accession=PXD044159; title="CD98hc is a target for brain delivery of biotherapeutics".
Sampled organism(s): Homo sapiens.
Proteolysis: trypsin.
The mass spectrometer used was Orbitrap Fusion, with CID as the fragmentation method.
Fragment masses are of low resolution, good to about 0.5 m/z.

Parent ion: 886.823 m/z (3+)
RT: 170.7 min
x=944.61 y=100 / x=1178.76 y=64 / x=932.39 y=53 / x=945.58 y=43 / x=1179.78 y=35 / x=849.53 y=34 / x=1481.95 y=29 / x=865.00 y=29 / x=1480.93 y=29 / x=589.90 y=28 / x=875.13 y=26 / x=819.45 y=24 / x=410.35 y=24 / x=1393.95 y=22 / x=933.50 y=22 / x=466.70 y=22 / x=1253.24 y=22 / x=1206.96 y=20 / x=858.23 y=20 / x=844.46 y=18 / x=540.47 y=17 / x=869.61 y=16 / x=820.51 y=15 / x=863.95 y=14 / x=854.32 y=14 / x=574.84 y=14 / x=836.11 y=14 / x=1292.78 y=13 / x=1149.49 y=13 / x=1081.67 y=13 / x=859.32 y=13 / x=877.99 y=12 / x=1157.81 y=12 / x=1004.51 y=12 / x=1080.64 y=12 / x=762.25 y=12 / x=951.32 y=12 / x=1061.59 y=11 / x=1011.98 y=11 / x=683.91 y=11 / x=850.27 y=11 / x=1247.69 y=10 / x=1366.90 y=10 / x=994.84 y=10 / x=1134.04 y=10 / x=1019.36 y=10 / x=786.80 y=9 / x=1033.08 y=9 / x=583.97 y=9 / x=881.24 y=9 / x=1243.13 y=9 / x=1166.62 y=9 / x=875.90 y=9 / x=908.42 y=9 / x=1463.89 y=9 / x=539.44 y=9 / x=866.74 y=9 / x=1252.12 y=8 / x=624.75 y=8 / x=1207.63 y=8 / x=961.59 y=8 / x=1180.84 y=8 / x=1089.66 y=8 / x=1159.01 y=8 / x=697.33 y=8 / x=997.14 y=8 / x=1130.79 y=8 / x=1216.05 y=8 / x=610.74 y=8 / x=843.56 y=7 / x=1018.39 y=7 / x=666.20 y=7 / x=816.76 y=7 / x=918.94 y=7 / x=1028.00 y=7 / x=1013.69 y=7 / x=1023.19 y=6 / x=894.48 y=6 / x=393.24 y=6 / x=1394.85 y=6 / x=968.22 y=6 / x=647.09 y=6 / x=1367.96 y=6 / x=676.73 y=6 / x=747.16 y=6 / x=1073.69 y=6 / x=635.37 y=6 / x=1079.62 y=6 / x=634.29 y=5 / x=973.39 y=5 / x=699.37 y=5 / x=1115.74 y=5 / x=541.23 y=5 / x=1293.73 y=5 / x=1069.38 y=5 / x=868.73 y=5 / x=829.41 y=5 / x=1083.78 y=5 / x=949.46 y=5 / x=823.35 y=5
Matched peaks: y8 = 944.61, y9 +H = 1081.67, y10 +P = 1178.76, y10^2 = 589.90, y11 +N = 1292.78, y11^2 = 647.09, y12 +T = 1393.95, y13^2 +V = 747.16, y15^2 +FS = 863.95, y20^2 = 1134.04, b1 +[TMT6plex]-Y = 393.24, b3 +IQ = 634.29, b5 +QG = 819.45, b6 +I = 932.39, b7 +F = 1079.62, b8 +S = 1166.62, b10 +VT = 1366.90, b10^2 = 683.91, b11 +N = 1480.93, b13^2 +PH = 858.23, b18^2 = 1157.81, b19^2 +V = 1207.63, b20^2 +A = 1243.13, b7-H2O = 1061.59, b9-H2O = 1247.69, precursor-H2O^3 = 881.24, b5 isotope = 820.51, b6 isotope = 933.50, y8 isotope = 945.58, y10 isotope = 1179.78, y11 isotope = 1293.73, b10 isotope = 1367.96, y12 isotope = 1394.85, b11 isotope = 1481.95
Ranking:
* [TMT6plex]-YIQQGIFSVTNPHPEIFLVAR | high
Modifications: a TMT 6/10/11-plex tag on the N-terminus | Elemental formula: C122[13C]4H193N30[15N]O32 | Calculated mass: 2657.4532 Da | Matched intensity: 49% | Backbone bonds with an ion: 14 of 20 | Protein's organism: Homo sapiens | Precursor neutral mass: 2657.447 Da